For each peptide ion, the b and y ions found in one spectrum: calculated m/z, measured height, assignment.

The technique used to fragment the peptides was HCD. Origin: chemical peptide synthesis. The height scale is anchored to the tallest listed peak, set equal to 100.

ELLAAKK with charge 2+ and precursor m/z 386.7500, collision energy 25
147.113 = 20% = y1
243.134 = 28% = b2
265.687 = 35% = y5^2
275.208 = 18% = y2
322.229 = 6% = y6^2
346.245 = 35% = y3
356.218 = 3% = b3
417.282 = 94% = y4
530.366 = 100% = y5
626.387 = 9% = b6
643.450 = 6% = y6

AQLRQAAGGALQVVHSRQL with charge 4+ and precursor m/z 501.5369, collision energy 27
132.102 = 13% = y1
200.103 = 23% = b2
235.148 = 2% = b4^2
260.160 = 1% = y2
299.177 = 11% = b5^2
313.187 = 3% = b3
334.696 = 15% = b6^2
360.549 = 2% = y9^3
370.214 = 11% = y6^2
384.228 = 1% = y10^3
398.725 = 2% = b8^2
403.235 = 1% = y11^3
416.262 = 2% = y3
419.748 = 5% = y7^2
422.242 = 3% = y12^3
427.236 = 5% = b9^2
462.754 = 3% = b10^2
469.288 = 7% = b4
483.778 = 16% = y8^2
500.951 = 6% = b15^3
503.294 = 14% = y4
519.296 = 2% = b11^2
540.320 = 25% = y9^2
564.320 = 16% = y16^3
575.838 = 8% = y10^2
583.325 = 3% = b12^2
597.347 = 11% = b5
602.015 = 100% = y17^3
604.349 = 17% = y11^2
624.682 = 2% = b18^3
632.860 = 88% = y12^2
640.353 = 25% = y5
644.701 = 14% = y18^3
668.384 = 42% = b6
703.897 = 4% = y14^2
739.421 = 23% = y6
796.442 = 1% = b8
838.489 = 14% = y7
853.464 = 2% = b9
924.501 = 1% = b10
966.548 = 7% = y8

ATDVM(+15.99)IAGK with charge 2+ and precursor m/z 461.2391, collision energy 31
147.113 = 8% = y1
173.092 = 50% = b2
204.134 = 40% = y2
275.171 = 50% = y3
288.119 = 12% = b3
317.683 = 7% = y6^2
387.187 = 2% = b4
388.255 = 34% = y4
425.721 = 7% = y8^2
534.223 = 1% = b5
535.291 = 48% = y5
634.359 = 45% = y6
749.386 = 100% = y7
850.434 = 15% = y8

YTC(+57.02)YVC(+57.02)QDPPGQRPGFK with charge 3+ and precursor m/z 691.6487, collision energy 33
147.113 = 4% = y1
265.118 = 9% = b2
425.149 = 14% = b3
443.748 = 24% = y8^2
448.255 = 7% = y4
492.275 = 88% = y9^2
588.212 = 3% = b4
604.357 = 2% = y5
687.281 = 3% = b5
693.833 = 10% = y12^2
743.367 = 5% = y13^2
789.437 = 8% = y7
824.899 = 4% = y14^2
886.489 = 33% = y8
904.914 = 6% = y15^2
955.438 = 3% = y16^2
983.542 = 100% = y9
1098.569 = 3% = y10
1386.658 = 3% = y12

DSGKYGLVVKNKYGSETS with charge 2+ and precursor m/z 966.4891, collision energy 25
207.098 = 2% = y2
336.140 = 2% = y3
388.183 = 16% = b4
480.194 = 5% = y5
551.246 = 25% = b5
606.317 = 2% = y11^2
608.267 = 8% = b6
643.257 = 16% = y6
645.364 = 3% = b12^2
721.352 = 21% = b7
726.896 = 15% = b13^2
755.407 = 13% = b14^2
771.352 = 11% = y7
772.901 = 9% = y14^2
798.923 = 15% = b15^2
820.420 = 28% = b8
836.949 = 8% = y15^2
863.444 = 68% = b16^2
865.460 = 17% = y16^2
885.395 = 22% = y8
908.976 = 100% = y17^2
913.968 = 93% = b17^2
919.488 = 24% = b9
1013.490 = 33% = y9
1047.583 = 14% = b10
1112.558 = 30% = y10
1161.626 = 3% = b11
1211.627 = 18% = y11
1289.721 = 8% = b12
1324.711 = 3% = y12
1381.732 = 10% = y13

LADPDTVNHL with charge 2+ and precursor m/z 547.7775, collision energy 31
132.102 = 11% = y1
185.128 = 49% = b2
269.161 = 17% = y2
300.155 = 39% = b3
383.204 = 22% = y3
398.203 = 56% = y7^2
583.320 = 24% = y5
698.347 = 20% = y6
795.400 = 100% = y7
910.427 = 35% = y8
981.464 = 23% = y9

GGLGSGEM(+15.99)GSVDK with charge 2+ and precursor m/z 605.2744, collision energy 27
147.113 = 8% = y1
228.134 = 22% = b3
262.140 = 22% = y2
285.156 = 19% = b4
361.208 = 8% = y3
372.188 = 13% = b5
419.684 = 6% = y8^2
429.209 = 2% = b6
448.240 = 5% = y4
463.200 = 11% = y9^2
491.711 = 31% = y10^2
505.262 = 19% = y5
548.253 = 39% = y11^2
558.252 = 2% = b7
576.764 = 6% = y12^2
652.297 = 20% = y6
705.287 = 3% = b8
781.340 = 12% = y7
838.361 = 63% = y8
849.341 = 2% = b10
925.393 = 51% = y9
948.409 = 2% = b11
982.415 = 100% = y10
1063.436 = 4% = b12
1095.499 = 1% = y11